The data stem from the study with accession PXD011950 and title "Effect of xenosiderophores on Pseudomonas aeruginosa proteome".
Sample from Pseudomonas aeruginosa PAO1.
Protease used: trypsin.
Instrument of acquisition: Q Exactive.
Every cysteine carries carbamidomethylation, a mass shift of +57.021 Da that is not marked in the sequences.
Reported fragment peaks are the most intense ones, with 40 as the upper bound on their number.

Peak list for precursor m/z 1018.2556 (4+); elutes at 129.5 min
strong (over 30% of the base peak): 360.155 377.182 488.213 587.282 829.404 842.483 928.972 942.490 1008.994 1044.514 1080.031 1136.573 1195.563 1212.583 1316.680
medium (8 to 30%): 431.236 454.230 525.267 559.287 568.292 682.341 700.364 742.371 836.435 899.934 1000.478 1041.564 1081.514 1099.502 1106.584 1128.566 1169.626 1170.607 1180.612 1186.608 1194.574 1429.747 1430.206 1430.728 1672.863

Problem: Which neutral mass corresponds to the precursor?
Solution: First m/z − 1.00728, then × 4: 4068.993 Da.

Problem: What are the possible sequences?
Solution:
1. EATLGAQANQDLPFDQVLAACGQGGQLFQVLFNHQQR, probability 99%

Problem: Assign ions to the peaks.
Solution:
488.21  PFDQ internal
1080.03  y19 2+
1044.51  y18 2+
1136.57  y20 2+
1212.58  b12
1008.99  y17 2+
942.49  y7
360.16  PFD internal
829.40  y6
1195.56  b12-NH3
587.28  PFDQV internal
928.97  y16 2+
1316.68  y10
682.34  y5
1194.57  b12-H2O
1099.50  b11
1041.56  y8
836.44  y14 2+
1169.63  y9
525.27  b6-H2O
568.29  y4
700.36  PFDQVL internal
742.37  b8
454.23  b5-H2O
431.24  y3
1000.48  y17-NH3 2+

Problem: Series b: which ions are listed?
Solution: b8, b11 and b12.

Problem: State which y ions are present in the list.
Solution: y3, y4, y5, y6, y7, y8, y9, y10, y14, y16, y17, y18, y19 and y20.

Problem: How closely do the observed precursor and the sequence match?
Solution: +1.7 ppm, based on a calculated m/z of 1018.2539.

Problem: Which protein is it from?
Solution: PvdL (pvdL, Q9I157), residues 988 to 1024.